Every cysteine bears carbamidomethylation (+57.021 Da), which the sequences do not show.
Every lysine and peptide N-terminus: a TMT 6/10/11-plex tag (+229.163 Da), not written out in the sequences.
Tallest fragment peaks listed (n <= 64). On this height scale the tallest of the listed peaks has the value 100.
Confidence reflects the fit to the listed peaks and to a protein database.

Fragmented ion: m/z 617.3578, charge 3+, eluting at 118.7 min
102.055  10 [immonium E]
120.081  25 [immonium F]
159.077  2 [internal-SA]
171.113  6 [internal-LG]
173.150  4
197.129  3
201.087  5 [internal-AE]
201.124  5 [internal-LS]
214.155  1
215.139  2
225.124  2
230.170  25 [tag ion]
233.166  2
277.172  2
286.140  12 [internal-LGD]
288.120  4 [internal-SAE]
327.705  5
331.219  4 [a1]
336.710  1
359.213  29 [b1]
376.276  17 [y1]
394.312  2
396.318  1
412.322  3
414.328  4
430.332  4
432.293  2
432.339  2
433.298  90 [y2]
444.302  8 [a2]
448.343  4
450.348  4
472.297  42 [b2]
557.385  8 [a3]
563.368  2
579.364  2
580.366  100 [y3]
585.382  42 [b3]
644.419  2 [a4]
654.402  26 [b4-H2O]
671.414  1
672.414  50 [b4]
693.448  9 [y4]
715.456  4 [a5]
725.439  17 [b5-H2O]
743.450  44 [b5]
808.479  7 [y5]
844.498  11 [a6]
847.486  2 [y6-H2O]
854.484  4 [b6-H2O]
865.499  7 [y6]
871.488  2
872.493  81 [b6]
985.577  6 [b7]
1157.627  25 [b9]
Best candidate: ELLSAELGDIFGK
Probability correct: 99%
Alternatives: none
Modifications: only the fixed ones
Chemical formula: C79[13C]8H142N16[15N]2O25
Theoretical neutral mass: 1849.0603 Da
Precursor error: -4.7 ppm
Matched intensity: 93%
Cleavages seen: 12 of 12
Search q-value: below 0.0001
Protein: Protein S100 (icn, Q6XG62)
Residues: 37-49
Taxon: Danio rerio
Measured neutral mass: 1849.052 Da

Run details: In terms of species, the sample is from Danio rerio. Experimental condition: material: testis; time: 21 days exposure. Protein digestion was performed with trypsin. Tandem mass spectra were obtained on Q Exactive.